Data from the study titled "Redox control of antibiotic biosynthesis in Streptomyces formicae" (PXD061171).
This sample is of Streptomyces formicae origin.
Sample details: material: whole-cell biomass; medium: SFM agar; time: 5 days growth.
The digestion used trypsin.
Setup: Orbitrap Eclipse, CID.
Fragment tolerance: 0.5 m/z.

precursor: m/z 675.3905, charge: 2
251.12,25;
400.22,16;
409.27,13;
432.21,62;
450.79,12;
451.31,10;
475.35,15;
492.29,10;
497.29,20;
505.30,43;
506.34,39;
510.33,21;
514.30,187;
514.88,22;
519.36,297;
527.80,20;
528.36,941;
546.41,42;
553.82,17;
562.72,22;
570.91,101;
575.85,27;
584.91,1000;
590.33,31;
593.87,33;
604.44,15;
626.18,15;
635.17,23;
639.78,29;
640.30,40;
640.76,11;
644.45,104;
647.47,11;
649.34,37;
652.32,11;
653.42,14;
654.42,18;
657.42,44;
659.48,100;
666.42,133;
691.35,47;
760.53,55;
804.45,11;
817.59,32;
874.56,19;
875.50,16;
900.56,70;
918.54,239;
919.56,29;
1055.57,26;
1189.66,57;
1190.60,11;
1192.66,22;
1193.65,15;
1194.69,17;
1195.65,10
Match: (+304.21)-GLAITGTHLY (high)
PTMs: a TMTpro tag on the N-terminus
Chemical formula: C56[13C]7H101N13[15N]2O17
Monoisotopic mass: 1348.7675 Da
Precursor mass error: -0.8 ppm
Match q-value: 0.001
Source protein: DUF676 domain-containing protein (KY5_3666, A0A291QB45)
Position in protein: 277-286
Order not fixed by the main ion series: G1-A3
Assignments: y(3) +HLY = 432.21; y(5) +GT = 590.33; y(6) +T = 691.35; b(3) +(+304.21)-GLA = 546.41; b(4) +I = 659.48; b(5) +T = 760.53; b(6) +G = 817.59; b(7) +T = 918.54; b(8) +H = 1055.57; b(9)^2 +L = 584.91; b(7)-18 = 900.56; b(8)-18^2 = 519.36; b(3)-18 or b(8)^2 = 528.36; precursor-18^2 = 666.42; b(7) iso1 = 919.56